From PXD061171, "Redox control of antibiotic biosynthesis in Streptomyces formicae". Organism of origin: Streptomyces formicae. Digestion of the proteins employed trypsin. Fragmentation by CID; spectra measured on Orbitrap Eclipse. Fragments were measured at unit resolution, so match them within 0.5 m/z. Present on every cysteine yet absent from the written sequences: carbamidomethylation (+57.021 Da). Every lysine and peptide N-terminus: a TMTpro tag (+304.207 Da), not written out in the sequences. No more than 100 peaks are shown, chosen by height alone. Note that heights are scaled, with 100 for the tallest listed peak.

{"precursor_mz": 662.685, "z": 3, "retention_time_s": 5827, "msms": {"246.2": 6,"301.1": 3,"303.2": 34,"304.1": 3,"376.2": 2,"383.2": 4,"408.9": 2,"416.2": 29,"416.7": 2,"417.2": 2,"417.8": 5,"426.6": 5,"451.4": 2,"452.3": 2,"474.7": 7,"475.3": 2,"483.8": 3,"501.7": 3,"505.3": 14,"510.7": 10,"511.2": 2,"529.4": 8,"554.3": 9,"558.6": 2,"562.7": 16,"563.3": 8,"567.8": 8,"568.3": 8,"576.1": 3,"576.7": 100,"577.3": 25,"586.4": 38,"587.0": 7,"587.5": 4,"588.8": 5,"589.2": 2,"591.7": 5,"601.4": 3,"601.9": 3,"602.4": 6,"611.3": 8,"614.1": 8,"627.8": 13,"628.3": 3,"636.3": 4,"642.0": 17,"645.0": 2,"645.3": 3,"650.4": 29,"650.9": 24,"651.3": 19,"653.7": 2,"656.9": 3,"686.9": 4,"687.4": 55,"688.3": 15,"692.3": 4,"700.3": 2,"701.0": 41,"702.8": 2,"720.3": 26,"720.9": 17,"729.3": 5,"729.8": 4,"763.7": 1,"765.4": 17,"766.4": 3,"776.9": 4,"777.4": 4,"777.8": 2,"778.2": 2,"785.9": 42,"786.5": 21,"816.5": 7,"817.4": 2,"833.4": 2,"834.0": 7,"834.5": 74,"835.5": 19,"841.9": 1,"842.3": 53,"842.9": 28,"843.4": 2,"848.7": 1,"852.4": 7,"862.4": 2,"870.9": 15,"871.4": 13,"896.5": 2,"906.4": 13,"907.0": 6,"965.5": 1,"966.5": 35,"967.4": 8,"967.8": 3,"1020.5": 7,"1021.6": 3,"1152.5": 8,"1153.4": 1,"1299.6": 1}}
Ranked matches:
#1 AEPYSNWFTGLIGAR [99%]
Cleavages seen: 14 of 14; Neutral mass: 1985.033 Da
Fragment annotation:
ion	m/z
y2	246.2
y3	303.2
b1	376.2
y4	416.2
y8++	417.8
b2	505.3
y9++	510.7
y5	529.4
b7++	576.7
y6	586.4
b3	602.4
y11++	611.3
b8++	650.4
y7	687.4
y7 M+1	688.3
b9++	701.0
b10-H2O++	720.3
b4	765.4
b4 M+1	766.4
b11++	785.9
y8-H2O	816.5
y8-H2O M+1	817.4
y8	834.5
y8 M+1	835.5
b12++	842.3
b5	852.4
b13++	870.9
b14++	906.4
b6	966.5
b6 M+1	967.4
y9	1020.5
y9 M+1	1021.6
b7	1152.5
b7 M+1	1153.4
b8	1299.6